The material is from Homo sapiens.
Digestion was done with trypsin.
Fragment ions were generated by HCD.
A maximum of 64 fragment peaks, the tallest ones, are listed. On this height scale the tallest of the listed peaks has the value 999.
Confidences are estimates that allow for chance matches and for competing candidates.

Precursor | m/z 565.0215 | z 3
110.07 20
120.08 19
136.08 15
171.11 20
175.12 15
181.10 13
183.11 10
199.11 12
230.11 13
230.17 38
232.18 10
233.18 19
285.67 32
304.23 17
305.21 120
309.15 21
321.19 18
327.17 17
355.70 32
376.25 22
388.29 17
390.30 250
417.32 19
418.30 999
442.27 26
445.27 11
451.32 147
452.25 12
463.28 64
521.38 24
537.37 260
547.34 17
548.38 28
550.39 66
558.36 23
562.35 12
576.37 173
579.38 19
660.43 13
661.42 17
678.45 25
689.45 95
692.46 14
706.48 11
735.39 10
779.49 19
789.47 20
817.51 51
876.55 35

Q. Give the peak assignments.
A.
451.32 → y1 +K(tmtpro)
550.39 → y2 +V
678.45 → y3 +Q
779.49 → y4 +T
876.55 → y5 +P
376.25 → b1 +(tmtpro)-A
463.28 → b2 +S
576.37 → b3 +L
689.45 → b4 +I
817.51 → b5 +Q
661.42 → y3-NH3
445.27 → b2-H2O
558.36 → b3-H2O
309.15 → int(QPT-H2O)
327.17 → int(QPT)
305.21 → intact tag

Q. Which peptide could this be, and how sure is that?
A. (tmtpro)-ASLIQPTQVK(tmtpro) (almost certain, 99%)

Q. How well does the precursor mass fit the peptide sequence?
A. The calculated m/z equals 565.0216; accordingly, the error equals -0.3 ppm.

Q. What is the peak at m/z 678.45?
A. m/z 678.45: y3, the last 3 residues (QVK), charge 1+.

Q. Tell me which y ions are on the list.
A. y1, y2, y3, y4 and y5.

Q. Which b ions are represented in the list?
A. b1, b2, b3, b4 and b5.